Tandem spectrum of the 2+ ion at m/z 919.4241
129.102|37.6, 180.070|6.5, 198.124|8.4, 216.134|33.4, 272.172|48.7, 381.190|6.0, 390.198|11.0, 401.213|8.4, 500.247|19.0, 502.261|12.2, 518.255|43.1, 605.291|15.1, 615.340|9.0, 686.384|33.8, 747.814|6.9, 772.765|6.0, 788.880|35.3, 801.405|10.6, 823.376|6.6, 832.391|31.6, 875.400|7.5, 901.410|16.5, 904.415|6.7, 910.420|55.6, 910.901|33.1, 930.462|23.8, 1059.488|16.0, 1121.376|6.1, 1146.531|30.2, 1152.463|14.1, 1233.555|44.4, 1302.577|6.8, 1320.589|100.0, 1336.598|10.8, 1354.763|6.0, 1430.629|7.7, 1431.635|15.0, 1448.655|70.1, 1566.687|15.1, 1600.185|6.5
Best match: SSSKQSSSEEDALTEPR [high]
Error: -0.0 ppm
Matched intensity: 87%
Neutral mass: 1836.834 Da
Peak assignments:
129.102|37.6 unknown, 180.070|6.5 unknown, 198.124|8.4 internal-SK-H2O, 216.134|33.4 internal-SK, 272.172|48.7 y2+, 381.190|6.0 unknown, 390.198|11.0 b4+, 401.213|8.4 y3+, 500.247|19.0 b5-H2O+, 502.261|12.2 y4+, 518.255|43.1 b5+, 605.291|15.1 b6+, 615.340|9.0 y5+, 686.384|33.8 y6+, 747.814|6.9 unknown, 772.765|6.0 unknown, 788.880|35.3 y14++, 801.405|10.6 y7+, 823.376|6.6 b16-H2O++, 832.391|31.6 y15++, 875.400|7.5 unknown, 901.410|16.5 unknown, 904.415|6.7 unknown, 910.420|55.6 p-H2O++, 910.901|33.1 p-NH3++, 930.462|23.8 y8+, 1059.488|16.0 y9+, 1121.376|6.1 unknown, 1146.531|30.2 y10+, 1152.463|14.1 b11+, 1233.555|44.4 y11+, 1302.577|6.8 y12-H2O+, 1320.589|100.0 y12+, 1336.598|10.8 b13+, 1354.763|6.0 unknown, 1430.629|7.7 y13-H2O+, 1431.635|15.0 y13-NH3+, 1448.655|70.1 y13+, 1566.687|15.1 b15+, 1600.185|6.5 unknown

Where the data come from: Sample details: run type: standard. Fragmentation = HCD. Material: synthetic peptides.